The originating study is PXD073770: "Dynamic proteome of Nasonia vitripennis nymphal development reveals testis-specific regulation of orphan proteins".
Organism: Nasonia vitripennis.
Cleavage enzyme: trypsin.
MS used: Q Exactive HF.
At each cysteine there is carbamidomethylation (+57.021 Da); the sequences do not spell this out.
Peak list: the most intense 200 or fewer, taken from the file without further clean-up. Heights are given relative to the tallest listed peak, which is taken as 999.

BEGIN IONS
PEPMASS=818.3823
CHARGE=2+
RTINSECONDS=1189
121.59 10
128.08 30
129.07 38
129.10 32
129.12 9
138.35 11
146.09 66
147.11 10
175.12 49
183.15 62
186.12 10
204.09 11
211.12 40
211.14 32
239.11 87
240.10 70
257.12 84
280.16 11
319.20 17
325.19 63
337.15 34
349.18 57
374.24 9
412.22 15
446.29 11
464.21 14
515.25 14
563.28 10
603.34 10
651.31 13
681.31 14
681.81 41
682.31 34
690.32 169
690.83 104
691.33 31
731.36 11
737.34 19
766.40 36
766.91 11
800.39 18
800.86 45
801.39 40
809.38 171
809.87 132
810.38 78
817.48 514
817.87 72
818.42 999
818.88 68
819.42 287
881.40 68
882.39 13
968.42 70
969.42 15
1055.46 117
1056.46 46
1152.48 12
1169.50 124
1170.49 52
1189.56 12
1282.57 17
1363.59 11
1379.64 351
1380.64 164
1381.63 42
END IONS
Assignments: 175.12 [y1], 183.15 [internal PL-CO], 211.14 [internal PL], 239.11 [b2-H2O], 240.10 [b2-NH3], 257.12 [b2], 325.19 [internal PLN], 337.15 [b3-NH3], 349.18 [y3], 412.22 [internal PLNS], 464.21 [y4], 563.28 [y5], 651.31 [b6-NH3], 681.31 [y14-H2O++], 681.81 [y14-NH3++], 690.32 [y14++], 690.83 [y14++ M+1], 691.33 [y14++ M+2], 737.34 [y7], 809.38 [precursor-H2O++], 809.87 [precursor-H2O++ M+1], 810.38 [precursor-H2O++ M+2], 881.40 [y9], 882.39 [y9 M+1], 968.42 [y10], 969.42 [y10 M+1], 1055.46 [y11], 1056.46 [y11 M+1], 1152.48 [y12-NH3], 1169.50 [y12], 1170.49 [y12 M+1], 1282.57 [y13], 1379.64 [y14], 1380.64 [y14 M+1], 1381.63 [y14 M+2]
Call: QQPLNSSGSSSVDSSR
How sure: 0.99
Also possible: none found
Elemental formula: C63H106N22O29 | Mass error: +0.3 ppm | Cleavages seen: 11 of 15 | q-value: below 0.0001 | Neutral mass: 1634.750 Da | Residues the ladder does not order: G8-S9